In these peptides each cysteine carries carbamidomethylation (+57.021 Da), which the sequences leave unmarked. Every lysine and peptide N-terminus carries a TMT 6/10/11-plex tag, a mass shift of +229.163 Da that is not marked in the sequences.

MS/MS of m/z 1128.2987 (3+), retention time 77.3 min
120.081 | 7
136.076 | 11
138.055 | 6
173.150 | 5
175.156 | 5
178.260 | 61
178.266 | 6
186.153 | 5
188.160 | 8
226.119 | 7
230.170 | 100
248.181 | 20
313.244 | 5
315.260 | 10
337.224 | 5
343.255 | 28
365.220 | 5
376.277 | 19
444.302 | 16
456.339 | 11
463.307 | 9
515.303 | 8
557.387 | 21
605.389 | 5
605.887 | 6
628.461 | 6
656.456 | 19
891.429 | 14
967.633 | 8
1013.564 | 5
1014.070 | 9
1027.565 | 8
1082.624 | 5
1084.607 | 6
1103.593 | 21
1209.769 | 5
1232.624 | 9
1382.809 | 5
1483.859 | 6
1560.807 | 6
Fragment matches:
ion	m/z
tag ion	230.17
a_1	315.26
b_1	343.26
y_1	376.28
b_2	456.34
y_2	463.31
b_5	891.43
b_13++	1027.57
y_9	1103.59
b_8	1232.62
Sequences that fit:
1) LICCDILDVLDKHLIPAANTGESK: very likely, 90%
Mods: only the fixed ones
Elemental formula: C140[13C]12H255N34[15N]3O44S2
Monoisotopic mass: 3381.8609 Da
Precursor mass error: +4.0 ppm
Intensity explained: 44%
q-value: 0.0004
Protein match: 14-3-3 protein epsilon (LOC100753603, A0A8C2LRM9)
Protein positions: 95-118
Measured neutral mass: 3381.874 Da

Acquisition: Sample organism: Cricetulus griseus. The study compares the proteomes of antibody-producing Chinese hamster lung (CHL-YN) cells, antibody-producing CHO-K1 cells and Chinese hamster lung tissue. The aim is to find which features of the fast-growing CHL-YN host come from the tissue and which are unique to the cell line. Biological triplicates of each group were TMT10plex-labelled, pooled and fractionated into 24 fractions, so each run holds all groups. The sample: tmt channels: CHO-K1-IgG cells, CHL-YN-IgG cells, lung tissue (triplicates); fraction: 24. Proteolysis: trypsin. Fragmentation: HCD; instrument: Orbitrap Fusion Lumos.